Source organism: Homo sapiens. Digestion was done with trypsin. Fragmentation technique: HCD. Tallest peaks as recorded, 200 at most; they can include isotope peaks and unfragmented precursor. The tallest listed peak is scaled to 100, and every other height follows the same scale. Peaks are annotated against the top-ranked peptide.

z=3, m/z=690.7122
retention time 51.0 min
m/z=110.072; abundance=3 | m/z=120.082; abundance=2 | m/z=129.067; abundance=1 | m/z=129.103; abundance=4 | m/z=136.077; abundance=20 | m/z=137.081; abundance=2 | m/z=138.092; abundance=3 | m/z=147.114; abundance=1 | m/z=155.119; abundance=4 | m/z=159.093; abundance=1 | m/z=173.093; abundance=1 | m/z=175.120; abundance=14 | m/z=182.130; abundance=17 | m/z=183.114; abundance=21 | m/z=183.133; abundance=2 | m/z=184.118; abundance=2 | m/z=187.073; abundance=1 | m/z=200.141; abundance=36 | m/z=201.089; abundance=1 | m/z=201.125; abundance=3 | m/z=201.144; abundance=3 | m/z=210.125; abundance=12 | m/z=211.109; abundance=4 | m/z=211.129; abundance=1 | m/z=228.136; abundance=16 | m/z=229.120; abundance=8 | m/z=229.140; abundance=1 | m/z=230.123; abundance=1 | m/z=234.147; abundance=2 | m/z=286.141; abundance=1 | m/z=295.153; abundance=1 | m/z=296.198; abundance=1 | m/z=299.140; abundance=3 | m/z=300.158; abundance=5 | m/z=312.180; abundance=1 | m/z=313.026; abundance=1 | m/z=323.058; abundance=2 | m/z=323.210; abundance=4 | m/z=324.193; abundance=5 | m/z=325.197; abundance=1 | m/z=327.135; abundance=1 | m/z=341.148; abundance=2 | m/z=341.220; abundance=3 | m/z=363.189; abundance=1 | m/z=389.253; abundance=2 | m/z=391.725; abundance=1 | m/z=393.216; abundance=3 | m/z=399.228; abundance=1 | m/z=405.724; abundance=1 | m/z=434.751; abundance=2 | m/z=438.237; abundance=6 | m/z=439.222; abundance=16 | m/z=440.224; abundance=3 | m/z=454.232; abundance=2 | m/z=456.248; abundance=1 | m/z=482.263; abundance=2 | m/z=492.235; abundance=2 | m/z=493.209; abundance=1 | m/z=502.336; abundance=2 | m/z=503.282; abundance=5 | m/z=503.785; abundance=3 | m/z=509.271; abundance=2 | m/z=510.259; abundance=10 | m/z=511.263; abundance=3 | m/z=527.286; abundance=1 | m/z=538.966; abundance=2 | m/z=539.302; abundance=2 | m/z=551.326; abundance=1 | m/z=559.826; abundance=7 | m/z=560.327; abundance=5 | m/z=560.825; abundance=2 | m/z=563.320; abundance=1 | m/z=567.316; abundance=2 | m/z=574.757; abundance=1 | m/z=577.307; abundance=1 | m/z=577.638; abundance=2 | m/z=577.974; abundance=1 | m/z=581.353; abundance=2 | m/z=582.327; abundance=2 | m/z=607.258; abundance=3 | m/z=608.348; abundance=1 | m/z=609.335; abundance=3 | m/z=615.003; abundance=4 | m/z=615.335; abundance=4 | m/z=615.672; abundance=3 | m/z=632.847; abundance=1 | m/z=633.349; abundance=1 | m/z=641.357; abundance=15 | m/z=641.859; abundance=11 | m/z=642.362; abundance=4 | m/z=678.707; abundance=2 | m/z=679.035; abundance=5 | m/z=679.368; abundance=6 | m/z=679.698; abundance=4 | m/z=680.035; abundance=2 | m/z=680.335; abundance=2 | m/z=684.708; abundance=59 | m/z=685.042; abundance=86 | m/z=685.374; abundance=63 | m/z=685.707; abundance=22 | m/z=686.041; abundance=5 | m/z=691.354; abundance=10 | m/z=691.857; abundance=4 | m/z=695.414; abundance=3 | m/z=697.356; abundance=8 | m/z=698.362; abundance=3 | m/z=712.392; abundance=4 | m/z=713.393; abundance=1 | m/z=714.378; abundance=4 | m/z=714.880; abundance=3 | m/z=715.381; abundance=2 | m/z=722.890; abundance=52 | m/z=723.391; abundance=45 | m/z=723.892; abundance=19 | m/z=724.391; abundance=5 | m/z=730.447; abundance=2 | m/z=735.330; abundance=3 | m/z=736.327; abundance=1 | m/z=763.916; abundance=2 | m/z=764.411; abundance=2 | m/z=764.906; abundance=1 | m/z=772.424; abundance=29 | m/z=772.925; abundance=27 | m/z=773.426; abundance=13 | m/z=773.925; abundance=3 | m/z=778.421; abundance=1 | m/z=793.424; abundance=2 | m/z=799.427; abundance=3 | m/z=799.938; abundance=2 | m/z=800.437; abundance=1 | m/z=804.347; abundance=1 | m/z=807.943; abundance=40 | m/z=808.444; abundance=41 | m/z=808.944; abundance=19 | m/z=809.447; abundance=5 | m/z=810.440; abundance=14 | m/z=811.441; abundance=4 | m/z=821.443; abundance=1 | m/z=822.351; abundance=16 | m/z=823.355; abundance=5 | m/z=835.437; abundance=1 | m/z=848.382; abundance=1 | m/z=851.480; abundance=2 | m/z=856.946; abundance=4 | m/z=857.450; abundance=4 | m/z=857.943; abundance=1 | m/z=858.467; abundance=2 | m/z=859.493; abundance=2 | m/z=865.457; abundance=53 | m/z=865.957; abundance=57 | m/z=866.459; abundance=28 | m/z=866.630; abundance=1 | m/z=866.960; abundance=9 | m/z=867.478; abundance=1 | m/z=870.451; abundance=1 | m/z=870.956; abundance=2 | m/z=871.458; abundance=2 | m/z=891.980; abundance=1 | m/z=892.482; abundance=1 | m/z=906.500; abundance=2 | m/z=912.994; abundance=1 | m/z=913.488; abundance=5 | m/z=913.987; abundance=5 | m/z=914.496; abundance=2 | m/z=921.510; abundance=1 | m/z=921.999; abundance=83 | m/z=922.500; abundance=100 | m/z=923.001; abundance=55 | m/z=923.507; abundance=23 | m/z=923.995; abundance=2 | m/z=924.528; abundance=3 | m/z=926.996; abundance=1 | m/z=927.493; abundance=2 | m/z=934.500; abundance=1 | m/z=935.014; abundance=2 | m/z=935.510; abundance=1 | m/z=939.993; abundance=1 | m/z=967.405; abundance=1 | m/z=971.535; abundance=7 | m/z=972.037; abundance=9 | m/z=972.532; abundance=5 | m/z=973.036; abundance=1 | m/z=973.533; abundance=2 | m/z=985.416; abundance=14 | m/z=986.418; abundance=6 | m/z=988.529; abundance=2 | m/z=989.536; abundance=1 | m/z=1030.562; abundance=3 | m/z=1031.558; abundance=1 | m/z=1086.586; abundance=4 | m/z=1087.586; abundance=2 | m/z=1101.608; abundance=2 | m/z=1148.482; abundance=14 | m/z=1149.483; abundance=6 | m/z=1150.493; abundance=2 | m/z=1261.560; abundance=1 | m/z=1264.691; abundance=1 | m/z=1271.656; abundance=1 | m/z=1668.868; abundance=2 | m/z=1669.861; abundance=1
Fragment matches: 175.120: y(1) +R, 312.180: y(2) +H, 581.353: y(5) +GIV, 712.392: y(6) +M, 434.751: y(7)^2 +R, 503.282: y(8)^2 +H, 559.826: y(9)^2 +L, 641.357: y(10)^2 +Y, 722.890: y(11)^2 +Y, 772.424: y(12)^2 +V, 807.943: y(13)^2 +A, 865.457: y(14)^2 +D, 577.307: y(14)^3, 921.999: y(15)^2 +L, 615.003: y(15)^3, 971.535: y(16)^2 +V, 228.136: b(2) +QV, 341.220: b(3) +L, 456.248: b(4) +D, 527.286: b(5) +A, 295.153: y(2)-17, 851.480: y(7)-17, 988.529: y(8)-17, 1101.608: y(9)-17, 1264.691: y(10)-17, 632.847: y(10)-17^2, 714.378: y(11)-17^2, 763.916: y(12)-17^2, 799.427: y(13)-17^2, 856.946: y(14)-17^2, 912.994: y(15)-18^2, 913.488: y(15)-17^2, 210.125: b(2)-18, 211.109: b(2)-17, 323.210: b(3)-18, 324.193: b(3)-17, 438.237: b(4)-18, 439.222: b(4)-17, 509.271: b(5)-18, 510.259: b(5)-17, 608.348: b(6)-18, 821.443: b(14)-18^2, 939.993: b(16)-17^2, 200.141: a(2), 684.708: precursor-18^3, 685.042: precursor-17^3, 187.073: int(DA), 201.125: int(LD-28), 229.120: int(LD), 286.141: int(DAV), 299.140: int(YY-28), 300.158: int(LDA), 327.135: int(YY), 399.228: int(VLDA), 440.224: int(YYL), 110.072: imm H, 136.077: imm Y, 137.081: imm Y iso1, 201.144: a(2) iso1, 211.129: b(2)-18 iso1, 229.140: b(2) iso1, 230.123: int(LD) iso1, 325.197: b(3)-17 iso1, 503.785: y(8)^2 iso1, 511.263: b(5)-17 iso1, 560.327: y(9)^2 iso1, 560.825: y(9)^2 iso2, 577.638: y(14)^3 iso1, 577.974: y(14)^3 iso2, 615.335: y(15)^3 iso1, 615.672: y(15)^3 iso2, 633.349: y(10)-17^2 iso1, 641.859: y(10)^2 iso1, 642.362: y(10)^2 iso2, 685.374: precursor-17^3 iso1, 685.707: precursor-17^3 iso2, 686.041: precursor-17^3 iso3, 713.393: y(6) iso1, 714.880: y(11)-17^2 iso1, 715.381: y(11)-17^2 iso2, 723.391: y(11)^2 iso1, 723.892: y(11)^2 iso2, 724.391: y(11)^2 iso3, 764.411: y(12)-17^2 iso1, 764.906: y(12)-17^2 iso2, 772.925: y(12)^2 iso1, 773.426: y(12)^2 iso2, 773.925: y(12)^2 iso3, 808.444: y(13)^2 iso1, 808.944: y(13)^2 iso2, 809.447: y(13)^2 iso3, 857.450: y(14)-17^2 iso1, 865.957: y(14)^2 iso1, 866.459: y(14)^2 iso2, 866.960: y(14)^2 iso3, 913.987: y(15)-17^2 iso1, 914.496: y(15)-17^2 iso2, 922.500: y(15)^2 iso1, 923.001: y(15)^2 iso2, 923.507: y(15)^2 iso3, 972.037: y(16)^2 iso1, 972.532: y(16)^2 iso2, 973.036: y(16)^2 iso3, 989.536: y(8)-17 iso1
Possible identities: {"QVLDAVYYLHRMGIVHR": 0.99}
Modifications: none
Theoretical neutral mass: 2069.0993 Da
Precursor mass error: +7.5 ppm
Share of listed intensity explained: 82%
Source protein: Calcium/calmodulin-dependent protein kinase type 1D (CAMK1D, Q8IU85)
Observed mass: 2069.115 Da
Order taken from the database: G13-V15